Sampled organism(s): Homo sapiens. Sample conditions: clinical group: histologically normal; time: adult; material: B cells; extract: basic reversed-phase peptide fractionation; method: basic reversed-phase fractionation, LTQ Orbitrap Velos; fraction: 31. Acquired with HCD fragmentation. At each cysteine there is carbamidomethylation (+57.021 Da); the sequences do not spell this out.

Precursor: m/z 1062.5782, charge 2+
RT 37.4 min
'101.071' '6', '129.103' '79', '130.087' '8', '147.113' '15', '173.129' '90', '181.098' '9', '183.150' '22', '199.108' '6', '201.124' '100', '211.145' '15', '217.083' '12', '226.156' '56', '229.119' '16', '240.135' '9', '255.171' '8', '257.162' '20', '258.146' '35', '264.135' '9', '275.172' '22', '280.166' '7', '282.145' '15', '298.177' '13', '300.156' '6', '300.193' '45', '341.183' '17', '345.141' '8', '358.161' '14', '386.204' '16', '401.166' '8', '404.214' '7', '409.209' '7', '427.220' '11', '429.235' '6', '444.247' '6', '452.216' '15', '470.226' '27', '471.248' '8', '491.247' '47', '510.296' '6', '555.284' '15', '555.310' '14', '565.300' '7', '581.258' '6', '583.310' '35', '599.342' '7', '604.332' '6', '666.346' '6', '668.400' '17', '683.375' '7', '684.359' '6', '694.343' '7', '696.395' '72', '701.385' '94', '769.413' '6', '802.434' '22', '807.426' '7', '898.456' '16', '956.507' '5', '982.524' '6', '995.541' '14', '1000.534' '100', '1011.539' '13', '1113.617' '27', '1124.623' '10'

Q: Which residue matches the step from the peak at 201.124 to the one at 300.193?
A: The interval measures 99.069 and matches valine (V), residue mass 99.068.

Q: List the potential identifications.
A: SIVEPKDEILPTTPISEQK 99%

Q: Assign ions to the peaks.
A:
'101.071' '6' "imm Q", '129.103' '79' "y1-H2O", '130.087' '8' "y1-NH3", '147.113' '15' "y1", '173.129' '90' "a2", '181.098' '9' "internal PT-H2O", '183.150' '22' "internal LP-CO", '199.108' '6' "internal PT", '201.124' '100' "b2", '211.145' '15' "internal LP", '217.083' '12' "internal SE", '226.156' '56' "internal PK", '229.119' '16' "internal VE", '240.135' '9' "none", '255.171' '8' "none", '257.162' '20' "y2-H2O", '258.146' '35' "y2-NH3", '264.135' '9' "none", '275.172' '22' "y2", '280.166' '7' "internal PIS-H2O", '282.145' '15' "internal PTT-H2O", '298.177' '13' "internal PIS", '300.156' '6' "internal PTT", '300.193' '45' "b3", '341.183' '17' "internal PKD", '345.141' '8' "internal SEQ", '358.161' '14' "internal DEI", '386.204' '16' "y3-H2O", '401.166' '8' "none", '404.214' '7' "y3", '409.209' '7' "none", '427.220' '11' "internal PISE", '429.235' '6' "b4", '444.247' '6' "none", '452.216' '15' "none", '470.226' '27' "internal EPKD", '471.248' '8' "internal DEIL", '491.247' '47' "y4", '510.296' '6' "internal PTTPI", '555.284' '15' "none", '555.310' '14' "none", '565.300' '7' "none", '581.258' '6' "none", '583.310' '35' "internal PKDEI", '599.342' '7' "none", '604.332' '6' "y5", '666.346' '6' "none", '668.400' '17' "none", '683.375' '7' "y6-H2O", '684.359' '6' "y6-NH3", '694.343' '7' "none", '696.395' '72' "internal PKDEIL", '701.385' '94' "y6", '769.413' '6' "b7", '802.434' '22' "y7", '807.426' '7' "none", '898.456' '16' "b8", '956.507' '5' "none", '982.524' '6' "y9-H2O", '995.541' '14' "none", '1000.534' '100' "y9", '1011.539' '13' "b9", '1113.617' '27' "y10", '1124.623' '10' "b10"